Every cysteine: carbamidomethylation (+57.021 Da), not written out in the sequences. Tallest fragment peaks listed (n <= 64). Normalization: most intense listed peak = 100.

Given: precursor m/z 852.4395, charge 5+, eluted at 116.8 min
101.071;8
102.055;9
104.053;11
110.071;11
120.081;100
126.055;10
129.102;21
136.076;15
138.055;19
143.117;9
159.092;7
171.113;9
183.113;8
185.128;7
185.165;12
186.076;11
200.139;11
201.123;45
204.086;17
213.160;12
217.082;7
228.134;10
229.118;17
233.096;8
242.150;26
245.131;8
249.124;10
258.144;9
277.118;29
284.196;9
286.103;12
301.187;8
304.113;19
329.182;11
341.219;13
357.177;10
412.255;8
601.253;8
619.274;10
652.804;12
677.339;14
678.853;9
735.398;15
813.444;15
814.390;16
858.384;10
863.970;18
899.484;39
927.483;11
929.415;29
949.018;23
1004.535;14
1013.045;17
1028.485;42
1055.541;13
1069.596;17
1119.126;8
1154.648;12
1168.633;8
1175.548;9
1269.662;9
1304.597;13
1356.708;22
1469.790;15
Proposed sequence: DLQEDKEAVFEVSDTMIAVLQVATGVISTLQIHRENMK - very strong, 99%
Modifications: none | Molecular formula: C184H305N49O62S2 | Monoisotopic mass: 4257.1661 Da | Precursor error: -1.2 ppm | Matched intensity: 90% | Backbone bonds with an ion: 24 of 37 | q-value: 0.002 | Protein: Argininosuccinate lyase (Asl, Q91YI0) | Position in protein: 324-361 | Protein's organism: Mus musculus | Neutral mass: 4257.161 Da | Residues whose order the peaks leave open: D1-L2, E4-D5, K6-E7, V12-I17, G25-V26, R34-K38
Interpreted peaks:
101.07  imm. Q
102.06  imm. E
104.05  imm. M
110.07  imm. H
120.08  imm. F
129.10  y1-H2O
143.12  internal-AV-CO
171.11  internal-AV
185.13  internal-IA
185.17  internal-VL-CO
200.14  internal-QV-CO
201.12  a2
213.16  internal-VL
217.08  internal-DT
228.13  internal-QV
229.12  b2
233.10  internal-TM
242.15  internal-LQ
245.13  internal-MI
249.12  internal-FE-CO
258.14  internal-KE
277.12  internal-FE
284.20  internal-IAV
286.10  internal-SDT-H2O
304.11  internal-SDT
329.18  a3
341.22  internal-VLQ
357.18  b3
412.26  internal-AVLQ
601.25  b5
652.80  b11++
677.34  y5
678.85  y11++
735.40  y12++
813.44  y14++
814.39  y6
858.38  b7
863.97  y15++
899.48  y16++
927.48  y7
929.42  b8
949.02  y17++
1004.54  y18-NH3++
1013.05  y18++
1028.49  b9
1055.54  y8
1069.60  y19++
1119.13  y20++
1154.65  y21++
1168.63  y9
1175.55  b10
1269.66  y10
1304.60  b11
1356.71  y11
1469.79  y12

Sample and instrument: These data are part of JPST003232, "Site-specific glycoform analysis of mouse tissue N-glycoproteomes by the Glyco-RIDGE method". Species: Mus musculus. The study maps site-specific N-glycoforms across six mouse tissues (kidney, liver, pancreas, spleen, stomach, testis) to compare glycan heterogeneity between tissues. It uses an MS1-based glycopeptide detection method (Glyco-RIDGE). Glycopeptides were desialylated and some were fractionated on reversed-phase (ODS) before LC-MS. Conditions of this sample: material: liver. The digestion used trypsin. MS instrument: LTQ Orbitrap Velos.